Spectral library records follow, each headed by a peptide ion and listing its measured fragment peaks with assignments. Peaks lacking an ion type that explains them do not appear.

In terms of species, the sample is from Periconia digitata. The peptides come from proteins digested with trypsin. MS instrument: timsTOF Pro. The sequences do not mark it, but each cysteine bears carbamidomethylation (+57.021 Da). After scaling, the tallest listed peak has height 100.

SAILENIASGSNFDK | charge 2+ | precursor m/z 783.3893
272.156=4 "b(3)";385.239=6 "b(4)";486.287=4 "a(5)";514.280=7 "b(5)";523.251=4 "y(4)";611.294=7 "b(6)-NH3";628.324=14 "b(6)";639.302=5 "y(12)-NH3(2+)";
667.294=15 "y(6)";704.354=12 "y(13)(2+)";713.415=3 "a(7)";723.398=4 "b(7)-H2O";724.389=6 "b(7)-NH3";741.407=27 "b(7)";754.334=47 "y(7)";795.438=16 "b(8)-NH3";
808.342=4 "y(8)-NH3";812.449=6 "b(8)";825.369=100 "y(8)";938.451=13 "y(9)";1052.499=34 "y(10)";1181.536=42 "y(11)";1277.603=3 "y(12)-NH3";1294.619=26 "y(12)"
Reliability: 99%

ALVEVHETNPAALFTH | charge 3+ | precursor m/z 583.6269
404.191=3 "y(3)";413.239=2 "b(4)";497.246=6 "b(9)(2+)";517.274=13 "y(4)";588.310=34 "y(5)";610.775=2 "y(11)-NH3(2+)";619.297=10 "y(11)(2+)";659.346=10 "y(6)";
756.398=15 "y(7)";839.418=6 "y(15)(2+)";861.433=4 "b(8)-H2O";870.441=2 "y(8)";879.456=9 "b(8)";971.492=4 "y(9)";976.460=2 "b(9)-NH3";993.493=38 "b(9)";
1161.585=2 "b(11)";1448.685=3 "y(13)-NH3";1465.703=23 "y(13)";1547.740=14 "y(14)-NH3";1564.758=100 "y(14)"
Reliability: 99%